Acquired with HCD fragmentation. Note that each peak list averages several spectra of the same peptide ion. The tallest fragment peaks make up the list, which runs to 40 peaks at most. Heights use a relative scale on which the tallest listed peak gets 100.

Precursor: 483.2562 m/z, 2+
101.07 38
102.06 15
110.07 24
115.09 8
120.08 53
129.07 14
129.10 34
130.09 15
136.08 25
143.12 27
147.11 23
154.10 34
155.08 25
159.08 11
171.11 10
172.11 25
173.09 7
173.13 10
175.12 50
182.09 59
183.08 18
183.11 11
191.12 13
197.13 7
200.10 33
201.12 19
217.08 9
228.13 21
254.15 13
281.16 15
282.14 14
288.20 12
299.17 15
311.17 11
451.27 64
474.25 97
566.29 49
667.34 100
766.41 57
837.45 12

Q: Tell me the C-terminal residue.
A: That is arginine (R).

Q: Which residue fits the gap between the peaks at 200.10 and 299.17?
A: A residue mass of 99.07, that of valine (V), matches the observed gap of 99.07.

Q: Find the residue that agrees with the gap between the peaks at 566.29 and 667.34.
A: Spacing 101.05 -> threonine (T), residue mass 101.05.

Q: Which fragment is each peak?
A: y1 +R 175.12; y2 +I 288.20; y3 +Y 451.27; y4 +D 566.29; y5 +T 667.34; y6 +V 766.41; y7 +A 837.45; b2 +QA 200.10; b3 +V 299.17; b2-H2O 182.09; b2-NH3 183.08; b3-H2O 281.16; b3-NH3 282.14; a1 101.07; a2 172.11; parent-H2O 2+ 474.25; internal AV-CO 143.12; internal AV 171.11; internal VT-CO 173.13; internal VT-H2O 183.11; internal VT 201.12; internal TD 217.08; Y immonium 136.08

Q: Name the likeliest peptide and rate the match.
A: QAVTDYIR
Probability correct: 99%